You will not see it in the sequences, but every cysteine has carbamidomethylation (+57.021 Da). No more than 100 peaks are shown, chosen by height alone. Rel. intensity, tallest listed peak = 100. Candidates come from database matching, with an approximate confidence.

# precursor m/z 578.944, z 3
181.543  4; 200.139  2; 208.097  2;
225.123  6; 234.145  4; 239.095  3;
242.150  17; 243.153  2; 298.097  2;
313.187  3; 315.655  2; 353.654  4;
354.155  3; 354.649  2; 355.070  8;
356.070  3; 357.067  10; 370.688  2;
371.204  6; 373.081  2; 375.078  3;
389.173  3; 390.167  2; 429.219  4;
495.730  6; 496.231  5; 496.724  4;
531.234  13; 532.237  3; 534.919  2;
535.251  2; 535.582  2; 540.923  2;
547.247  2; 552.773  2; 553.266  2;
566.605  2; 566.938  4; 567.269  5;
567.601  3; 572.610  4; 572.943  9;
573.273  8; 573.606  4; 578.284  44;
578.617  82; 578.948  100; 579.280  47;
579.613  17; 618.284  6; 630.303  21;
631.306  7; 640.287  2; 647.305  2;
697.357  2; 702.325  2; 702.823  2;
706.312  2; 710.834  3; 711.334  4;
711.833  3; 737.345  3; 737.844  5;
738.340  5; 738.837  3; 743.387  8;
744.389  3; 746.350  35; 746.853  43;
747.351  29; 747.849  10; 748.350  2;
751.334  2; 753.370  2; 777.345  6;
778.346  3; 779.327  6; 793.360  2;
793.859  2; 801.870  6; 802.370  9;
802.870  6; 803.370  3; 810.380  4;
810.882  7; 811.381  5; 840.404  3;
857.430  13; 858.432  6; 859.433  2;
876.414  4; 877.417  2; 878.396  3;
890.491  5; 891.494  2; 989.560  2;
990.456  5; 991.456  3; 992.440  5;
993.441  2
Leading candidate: LQAQQDAVNIVCHSK with an aluminium ion in place of three protons (+23.958 Da); the site is not settled
Reliability: 0.90
Not ruled out: -
Organism: Homo sapiens
Ions assigned: 234.15: y2, 371.20: y3, 531.23: y4, 630.30: y5, 315.66: y5++, 743.39: y6, 857.43: y7, 429.22: y7++, 242.15: b2, 313.19: b3, 779.33: b7, 878.40: b8, 992.44: b9, 840.40: y7-NH3, 702.82: y12-H2O++, 738.34: y13-H2O++, 802.37: y14-H2O++, 225.12: b2-NH3, 751.33: a7, 572.94: precursor-H2O+++, 578.95: precursor+++, 243.15: b2 13C, 532.24: y4 13C, 573.27: precursor-H2O+++ 13C, 573.61: precursor-H2O+++ 13C2, 579.28: precursor+++ 13C, 579.61: precursor+++ 13C2, 631.31: y5 13C, 738.84: y13-H2O++ 13C, 744.39: y6 13C, 802.87: y14-H2O++ 13C, 803.37: y14-H2O++ 13C2, 858.43: y7 13C, 859.43: y7 13C2, 993.44: b9 13C

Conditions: The biological material was derived from Homo sapiens. The sample: treatment: in situ SDA crosslinking with UV; fraction: SEC fraction 9. Proteins were subjected to digestion with trypsin. Data acquired on Orbitrap Eclipse.